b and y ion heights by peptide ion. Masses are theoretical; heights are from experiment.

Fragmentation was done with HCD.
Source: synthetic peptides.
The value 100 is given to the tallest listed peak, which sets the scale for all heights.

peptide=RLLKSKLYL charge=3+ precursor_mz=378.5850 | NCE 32
270.192(100) (b2)
132.102(99) (y1)
383.277(74) (b3)
363.753(44) (b6^2)
420.295(34) (b7^2)
511.371(34) (b4)
295.165(27) (y2)
726.498(26) (b6)
501.827(21) (b8^2)
623.376(20) (y5)
598.404(10) (b5)

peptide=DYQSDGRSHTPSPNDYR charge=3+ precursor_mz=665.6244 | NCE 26
666.284(100) (b12^2)
848.390(77) (y7)
574.242(69) (b10^2)
338.182(69) (y2)
829.346(56) (b15^2)
794.859(46) (y14^2)
665.318(34) (y11^2)
424.698(29) (y7^2)
858.888(26) (y15^2)
523.718(21) (b9^2)
751.337(16) (y6)
751.343(16) (y13^2)
693.829(14) (y12^2)
664.305(13) (y5)
1147.476(10) (b10)
475.222(10) (y8^2)
279.098(8) (b2)
567.252(8) (y4)
949.437(8) (y8)
1046.429(8) (b9)
407.156(7) (b3)
332.656(3) (y5^2)
494.188(2) (b4)
771.832(1) (b14^2)
175.119(1) (y1)
822.338(1) (b7)
910.877(1) (b16^2)

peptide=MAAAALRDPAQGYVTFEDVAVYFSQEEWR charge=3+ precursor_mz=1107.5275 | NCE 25
1144.506(100) (y8)
981.442(60) (y7)
1243.574(45) (y9)
1314.611(45) (y10)
834.374(41) (y6)
1415.710(29) (b14)
1316.642(25) (b13)
1096.557(25) (b11)
954.451(24) (b18^2)
361.198(22) (y2)
747.342(17) (y5)
658.824(16) (b13^2)
577.293(14) (b12^2)
619.283(13) (y4)
1003.986(13) (b19^2)
800.408(13) (b8)
758.882(13) (b15^2)
1039.504(13) (b20^2)
968.498(12) (b10)
708.359(12) (b14^2)
175.119(12) (y1)
685.381(12) (b7)
490.241(11) (y3)
1528.707(10) (y12)
1153.578(9) (b12)
1516.758(8) (b15)
897.461(7) (b9)
274.122(7) (b3)
1413.680(7) (y11)
896.938(6) (b17^2)
1804.818(5) (y14)
345.159(5) (b4)
416.196(5) (b5)
529.280(5) (b6)
832.417(4) (b16^2)
548.782(4) (b11^2)
1488.712(4) (y25^2)
1089.038(4) (b21^2)
1170.570(3) (b22^2)
1905.865(3) (y15)
491.225(3) (y7^2)

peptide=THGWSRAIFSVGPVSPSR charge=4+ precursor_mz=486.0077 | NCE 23
650.333(100) (b12^2)
446.236(59) (y4)
572.288(40) (b10^2)
321.682(30) (y6^2)
359.204(26) (y3)
545.304(20) (y5)
350.193(15) (y7^2)
642.357(14) (y6)
621.823(10) (b11^2)
699.378(8) (y7)
528.276(8) (b15^3)
528.772(7) (b9^2)
748.394(7) (b14^2)
239.114(6) (b2)
223.622(6) (y4^2)
433.891(6) (b12^3)
466.242(5) (b13^3)
180.106(5) (y3^2)
455.238(3) (b8^2)
1143.569(2) (b10)
262.151(1) (y2)
791.910(1) (b15^2)
698.860(1) (b13^2)
909.469(1) (b8)
398.696(1) (b7^2)
608.838(1) (y12^2)
175.119(1) (y1)
381.861(1) (b10^3)
499.265(1) (b14^3)
399.727(1) (y8^2)
296.135(1) (b3)
414.884(1) (b11^3)
1056.537(1) (b9)
458.261(1) (y13^3)

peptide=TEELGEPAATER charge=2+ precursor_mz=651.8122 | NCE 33
644.336(100) (y6)
830.400(76) (y8)
231.098(55) (b2)
360.140(44) (b3)
943.484(31) (y9)
1072.527(27) (y10)
175.119(24) (y1)
773.379(19) (y7)

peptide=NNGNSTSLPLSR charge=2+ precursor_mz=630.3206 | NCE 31
472.288(100) (y4)
672.404(45) (y6)
1031.548(45) (y10)
860.484(37) (y8)
773.452(37) (y7)
229.093(31) (b2)
974.527(27) (y9)
585.372(19) (y5)
262.151(10) (y2)
286.115(9) (b3)
175.119(8) (y1)
400.158(4) (b4)
375.235(4) (y3)
573.299(4) (y11^2)

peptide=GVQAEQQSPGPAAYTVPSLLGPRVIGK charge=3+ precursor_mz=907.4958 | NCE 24
947.051(100) (y19^2)
990.568(60) (y20^2)
568.861(30) (y11^2)
1118.626(26) (y22^2)
1136.715(24) (y11)
285.156(23) (b3)
1054.597(23) (y21^2)
485.235(23) (b5)
828.385(22) (b8)
1218.666(20) (y24^2)
356.193(17) (b4)
741.353(17) (b7)
1183.147(16) (y23^2)
613.294(12) (b6)
898.525(10) (y18^2)
726.462(8) (y7)
157.097(6) (b2)
870.014(5) (y17^2)
669.441(5) (y6)
750.451(4) (y14^2)
668.919(4) (y13^2)
1336.831(3) (y13)
618.395(3) (y12^2)
839.546(3) (y8)
204.134(2) (y2)
785.969(2) (y15^2)
147.113(2) (y1)

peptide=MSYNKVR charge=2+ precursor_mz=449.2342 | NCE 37
766.421(100) (y6)
175.119(79) (y1)
516.325(75) (y4)
679.389(63) (y5)
402.282(33) (y3)
274.187(22) (y2)
383.714(10) (y6^2)
219.080(9) (b2)
340.198(8) (y5^2)
258.666(7) (y4^2)

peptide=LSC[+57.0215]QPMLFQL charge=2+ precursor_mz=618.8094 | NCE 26
830.390(100) (b7)
260.160(71) (y2)
748.406(61) (y6)
132.102(44) (y1)
977.458(41) (b8)

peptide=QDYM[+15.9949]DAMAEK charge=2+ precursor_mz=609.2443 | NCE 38
147.113(100) (y1)
347.193(94) (y3)
664.297(73) (y6)
549.270(55) (y5)
276.155(54) (y2)
478.233(54) (y4)
244.093(31) (b2)
811.332(26) (y7)
974.396(11) (y8)
407.156(11) (b3)
1089.423(4) (y9)
406.170(4) (y7^2)
554.192(3) (b4)
740.256(2) (b6)

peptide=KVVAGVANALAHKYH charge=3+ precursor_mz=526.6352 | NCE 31
675.867(100) (y13^2)
156.077(65) (y1)
626.333(53) (y12^2)
655.331(34) (y5)
590.815(34) (y11^2)
725.402(30) (y14^2)
584.294(25) (y4)
768.415(18) (y6)
810.483(16) (b9)
319.140(16) (y2)
447.235(16) (y3)
228.171(14) (b2)
512.770(12) (y9^2)
1024.532(12) (y9)
554.366(11) (b6)
739.446(10) (b8)
292.651(10) (y4^2)
953.495(9) (y8)
328.169(8) (y5^2)
405.745(8) (b9^2)
477.251(8) (y8^2)
839.452(8) (y7)
384.711(8) (y6^2)
327.239(8) (b3)
711.914(7) (b14^2)
625.403(7) (b7)
420.230(6) (y7^2)
630.383(6) (b13^2)
370.227(5) (b8^2)
455.298(4) (b5)
562.304(4) (y10^2)
1251.659(4) (y12)
923.567(3) (b10)
994.604(3) (b11)
1180.622(3) (y11)

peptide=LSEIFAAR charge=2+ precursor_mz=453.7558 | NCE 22
464.262(100) (y4)
706.388(95) (y6)
793.420(72) (y7)
577.346(58) (y5)
201.123(53) (b2)
330.166(37) (b3)
317.193(25) (y3)
443.250(13) (b4)
246.156(9) (y2)
232.634(7) (y4^2)
353.698(6) (y6^2)
397.214(5) (y7^2)
175.119(5) (y1)
590.318(2) (b5)
289.176(1) (y5^2)
661.356(1) (b6)
732.393(1) (b7)

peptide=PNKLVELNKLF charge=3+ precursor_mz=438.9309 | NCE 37
166.086(100) (y1)
453.282(78) (b4)
212.103(76) (b2)
340.198(62) (b3)
407.265(37) (y3)
521.308(21) (y4)
552.350(21) (b5)
681.393(19) (b6)
279.170(19) (y2)
634.392(13) (y5)
763.435(11) (y6)
794.477(10) (b7)
341.200(10) (b6^2)
276.679(5) (b5^2)

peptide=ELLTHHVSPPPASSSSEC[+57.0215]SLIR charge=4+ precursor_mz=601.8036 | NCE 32
648.350(100) (y5)
864.424(51) (y7)
488.319(49) (y4)
777.392(47) (y6)
917.484(47) (b8)
556.298(45) (b10^2)
175.119(43) (y1)
640.343(42) (b12^2)
507.772(32) (b9^2)
288.203(32) (y2)
951.456(23) (y8)
243.134(19) (b2)
401.287(17) (y3)
731.383(13) (b6)
604.825(10) (b11^2)
830.452(10) (b7)
744.362(9) (y14^2)
432.716(8) (y7^2)
459.246(7) (b8^2)
727.375(7) (b14^2)
324.679(6) (y5^2)
371.201(6) (b10^3)
456.242(6) (b13^3)
683.859(6) (b13^2)
594.325(5) (b5)